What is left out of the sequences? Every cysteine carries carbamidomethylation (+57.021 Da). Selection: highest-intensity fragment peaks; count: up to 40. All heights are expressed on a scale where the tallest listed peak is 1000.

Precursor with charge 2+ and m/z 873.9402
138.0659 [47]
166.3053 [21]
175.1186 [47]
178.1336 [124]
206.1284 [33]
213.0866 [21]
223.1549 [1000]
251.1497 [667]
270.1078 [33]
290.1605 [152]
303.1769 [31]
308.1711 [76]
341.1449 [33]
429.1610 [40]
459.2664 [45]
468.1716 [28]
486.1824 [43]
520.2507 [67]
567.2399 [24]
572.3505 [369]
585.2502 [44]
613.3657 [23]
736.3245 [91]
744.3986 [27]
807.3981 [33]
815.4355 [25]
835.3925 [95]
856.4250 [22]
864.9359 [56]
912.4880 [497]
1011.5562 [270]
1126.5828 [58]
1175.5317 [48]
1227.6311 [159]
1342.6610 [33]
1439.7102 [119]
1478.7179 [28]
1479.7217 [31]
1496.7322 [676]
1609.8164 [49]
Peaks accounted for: y1 = 175.1186; y3 = 303.1769; y5 = 459.2664; y6 = 572.3505; y8 = 744.3986; y9 = 815.4355; y10 = 912.4880; y11 = 1011.5562; y12 = 1126.5828; y13 = 1227.6311; y14 = 1342.6610; y15 = 1439.7102; y16 = 1496.7322; y17 = 1609.8164; b2 = 251.1497; b3 = 308.1711; b5 = 520.2507; b7 = 736.3245; b8 = 835.3925; b12 = 1175.5317; y16-H2O = 1478.7179; b3-H2O = 290.1605; a2 = 223.1549; a8 = 807.3981; prec-H2O++ = 864.9359; PD internal = 213.0866; GPD internal = 270.1078; PAGD internal = 341.1449; PDTD internal = 429.1610; y16-H2O 13C = 1479.7217
Candidate peptides: {"HIGPDTDVPAGDIGVGAR": 0.99}
Modified residues: none
Precursor mass error: -2.2 ppm
Matched intensity: 92%
Taxon: Acetivibrio thermocellus
Measured neutral mass: 1745.866 Da

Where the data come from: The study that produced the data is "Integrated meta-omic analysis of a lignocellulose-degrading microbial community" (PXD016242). Experimental condition: organism: SEM1b microbial consortium (Ruminiclostridium thermocellum, Coprothermobacter proteolyticus, Methanothermobacter thermautotrophicus and others); material: cells from culture; medium: spruce cellulose medium; time: 18 h. The proteins had been digested by trypsin. Fragmentation was carried out by HCD, with Q Exactive as the instrument.